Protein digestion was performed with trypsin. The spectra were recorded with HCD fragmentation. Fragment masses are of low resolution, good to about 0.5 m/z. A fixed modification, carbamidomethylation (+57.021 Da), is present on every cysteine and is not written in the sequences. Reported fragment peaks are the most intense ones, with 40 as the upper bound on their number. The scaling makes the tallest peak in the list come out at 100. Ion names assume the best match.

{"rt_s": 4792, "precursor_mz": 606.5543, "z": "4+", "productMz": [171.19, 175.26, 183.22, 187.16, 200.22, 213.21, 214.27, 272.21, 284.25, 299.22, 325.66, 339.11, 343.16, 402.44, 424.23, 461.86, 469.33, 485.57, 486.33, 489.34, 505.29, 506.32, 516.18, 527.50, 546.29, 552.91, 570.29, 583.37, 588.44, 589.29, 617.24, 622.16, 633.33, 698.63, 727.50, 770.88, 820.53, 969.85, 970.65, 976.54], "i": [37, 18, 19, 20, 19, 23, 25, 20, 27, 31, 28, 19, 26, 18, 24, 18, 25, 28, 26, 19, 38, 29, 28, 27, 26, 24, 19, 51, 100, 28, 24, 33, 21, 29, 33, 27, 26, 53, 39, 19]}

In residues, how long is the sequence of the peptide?
It contains 23 residues.

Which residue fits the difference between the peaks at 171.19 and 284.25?
The gap comes to 113.06. The residue that fits is leucine or isoleucine (L/I), residue mass 113.08.

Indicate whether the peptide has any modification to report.
None to report.

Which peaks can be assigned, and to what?
y1 +R = 175.26 | y4 +FSH = 546.29 | y5 +S = 633.33 | y15 2+ = 820.53 | b2 +AV = 171.19 | b3 +L = 284.25 | b5 +NA = 469.33 | y13 2+ or b15 2+ = 727.50 | y14 2+ or b16 2+ = 770.88

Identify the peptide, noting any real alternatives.
AVLNAVESVSPDAAESLHSFSHR (99%)

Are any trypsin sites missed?
No missed sites.

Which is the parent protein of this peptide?
AlgP-related protein (DR_1480, Q9RUB1), residues 374 to 396.

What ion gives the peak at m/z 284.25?
m/z 284.25: b3, the first 3 residues (AVL), charge 1+.